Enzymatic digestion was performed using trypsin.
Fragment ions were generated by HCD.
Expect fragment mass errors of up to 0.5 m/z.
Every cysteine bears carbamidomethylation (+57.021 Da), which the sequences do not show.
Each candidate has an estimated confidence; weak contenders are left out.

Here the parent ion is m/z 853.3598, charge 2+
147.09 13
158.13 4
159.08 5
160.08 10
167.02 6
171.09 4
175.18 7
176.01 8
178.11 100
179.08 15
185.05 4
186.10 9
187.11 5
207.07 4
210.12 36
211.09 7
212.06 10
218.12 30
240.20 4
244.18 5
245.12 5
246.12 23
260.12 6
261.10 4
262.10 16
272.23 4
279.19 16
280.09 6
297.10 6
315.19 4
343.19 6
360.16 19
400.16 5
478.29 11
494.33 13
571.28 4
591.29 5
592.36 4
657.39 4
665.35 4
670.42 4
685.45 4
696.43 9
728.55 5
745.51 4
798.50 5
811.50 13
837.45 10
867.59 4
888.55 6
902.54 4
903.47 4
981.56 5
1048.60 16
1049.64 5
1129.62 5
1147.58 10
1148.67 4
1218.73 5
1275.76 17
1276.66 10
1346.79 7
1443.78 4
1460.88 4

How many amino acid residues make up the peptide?
It has 15 residues.

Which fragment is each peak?
| m/z | ion |
|---|---|
| 262.10 | y2 +DK |
| 478.29 | y4 +SE |
| 591.29 | y5 +L |
| 728.55 | y6 +H |
| 888.55 | y7 +C |
| 1048.60 | y8 +C |
| 1147.58 | y9 +V |
| 1218.73 | y10 +A |
| 1275.76 | y11 +G |
| 1346.79 | y12 +A |
| 1460.88 | y13 +N |
| 175.18 | b1 +(+43.01)-M |
| 246.12 | b2 +A |
| 360.16 | b3 +N |
| 244.18 | y2-H2O |
| 245.12 | y2-NH3 |
| 1129.62 | y9-H2O |
| 1443.78 | y13-NH3 |
| 343.19 | b3-NH3 |
| 218.12 | a2 |
| 147.09 | a1 or y1 |
| 1049.64 | y8 M+1 |
| 1148.67 | y9 M+1 |
| 1276.66 | y11 M+1 |

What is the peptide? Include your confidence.
(+43.01)-MANAGAVCCHLSEDK [fairly high, 85%]

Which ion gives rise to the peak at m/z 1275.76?
The peak at m/z 1275.76 is y11: the last 11 residues (GAVCCHLSEDK), charge 1+.

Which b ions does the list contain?
b1, b2 and b3.

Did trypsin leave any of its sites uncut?
None.

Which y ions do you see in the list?
y2, y4, y5, y6, y7, y8, y9, y10, y11, y12 and y13.